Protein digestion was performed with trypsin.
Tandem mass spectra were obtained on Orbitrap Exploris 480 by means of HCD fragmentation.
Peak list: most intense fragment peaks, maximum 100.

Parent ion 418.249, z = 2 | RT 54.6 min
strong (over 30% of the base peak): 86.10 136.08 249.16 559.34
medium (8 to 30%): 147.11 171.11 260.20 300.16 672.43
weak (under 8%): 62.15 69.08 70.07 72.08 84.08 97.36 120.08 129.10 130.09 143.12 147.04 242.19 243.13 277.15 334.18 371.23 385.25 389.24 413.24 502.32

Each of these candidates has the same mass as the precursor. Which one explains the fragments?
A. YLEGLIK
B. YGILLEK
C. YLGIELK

C: YLGIELK. Matched ions (b and y): 5 for A, 5 for B and 8 for C.

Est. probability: 0.99
Ions assigned: imm(K-NH3) at 84.08 | imm(L/I) at 86.10 | y1-H2O at 129.10 | y1-NH3 at 130.09 | imm(Y) at 136.08 | int LG-CO at 143.12 | y1 at 147.11 | int LG at 171.11 | y2-H2O at 242.19 | int IE at 243.13 | a2 at 249.16 | y2 at 260.20 | b2 at 277.15 | int GIE at 300.16 | b3 at 334.18 | y3-H2O at 371.23 | y3 at 389.24 | int LGIE at 413.24 | y4 at 502.32 | y5 at 559.34 | y6 at 672.43